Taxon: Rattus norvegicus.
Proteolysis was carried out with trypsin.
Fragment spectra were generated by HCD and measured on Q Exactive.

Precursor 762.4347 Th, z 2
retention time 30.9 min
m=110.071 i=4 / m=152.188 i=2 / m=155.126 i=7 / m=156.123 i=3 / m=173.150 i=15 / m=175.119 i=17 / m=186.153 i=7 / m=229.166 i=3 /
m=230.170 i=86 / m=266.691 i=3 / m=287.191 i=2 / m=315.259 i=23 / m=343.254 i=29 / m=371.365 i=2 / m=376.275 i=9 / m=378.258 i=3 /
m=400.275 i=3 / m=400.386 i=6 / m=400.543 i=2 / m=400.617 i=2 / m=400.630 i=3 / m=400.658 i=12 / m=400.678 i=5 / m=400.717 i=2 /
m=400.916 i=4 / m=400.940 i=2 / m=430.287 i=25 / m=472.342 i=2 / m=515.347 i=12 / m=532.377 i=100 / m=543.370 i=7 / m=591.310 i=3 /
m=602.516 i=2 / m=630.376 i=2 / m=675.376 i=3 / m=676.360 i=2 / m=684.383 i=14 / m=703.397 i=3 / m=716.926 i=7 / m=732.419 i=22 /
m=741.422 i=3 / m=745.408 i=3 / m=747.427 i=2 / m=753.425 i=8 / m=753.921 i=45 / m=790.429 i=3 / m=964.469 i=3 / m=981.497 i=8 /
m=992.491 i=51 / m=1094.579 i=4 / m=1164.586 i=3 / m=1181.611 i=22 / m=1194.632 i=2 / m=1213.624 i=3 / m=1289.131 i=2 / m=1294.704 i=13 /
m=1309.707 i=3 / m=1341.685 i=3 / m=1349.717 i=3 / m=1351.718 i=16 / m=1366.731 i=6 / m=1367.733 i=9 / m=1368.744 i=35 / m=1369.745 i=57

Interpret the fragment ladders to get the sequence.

A neutral mass of 1522.855 Da follows from the precursor at m/z 762.4347 with charge 2+.

The y series goes from the C-terminus, and its starting value is water plus a proton (19.018):
y1 175.119: +156.101 = R
y2 532.377: +357.258 = K(+229.16)
y ion 981.497: +449.120 = a stretch of undetermined residues
y ion 1094.579: +113.082 = L/I
y ion 1181.611: +87.032 = S
The gap from the last y ion to the whole peptide (MH+) is 342.25, which corresponds to L/I with the terminal +229.16

b-ion series, N-terminus onward, starting at 1.007 (a proton):
b1 343.254: +342.247 = L/I with the terminal +229.16
b2 430.287: +87.033 = S
b3 543.370: +113.083 = L/I
b4 703.397: +160.027 = C(+57.02)
b5 790.429: +87.032 = S
b7 992.491: +202.062 = possibly A + M, or D + S (order not shown)
From the last b ion to the whole peptide (MH+ - H2O): 513.36 = possibly K(+229.16) + R (order not shown)

From these steps alone: [TMT6plex]-LSLC[Carbamidomethyl]S[gap 202.062]K[TMT6plex]R. Each L may be isoleucine.

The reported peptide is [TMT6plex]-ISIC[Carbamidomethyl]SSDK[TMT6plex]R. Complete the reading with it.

SD accounts for the 202.062 gap (calc. 202.059).
The whole peptide comes to 1522.854 Da, against 1522.855 measured.

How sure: very high, 99%
Labelled peaks: 175.12 y(1); 532.38 y(2); 981.50 y(6); 1094.58 y(7); 1181.61 y(8); 591.31 y(8)^2+; 343.25 b(1); 430.29 b(2); 543.37 b(3); 703.40 b(4); 790.43 b(5); 992.49 b(7); 675.38 b(8)^2+; 515.35 y(2)-NH3; 630.38 y(3)-NH3; 964.47 y(6)-NH3; 1164.59 y(8)-NH3; 315.26 a(1); 753.43 prec-H2O^2+; 753.92 prec-NH3^2+; 230.17 cleaved tag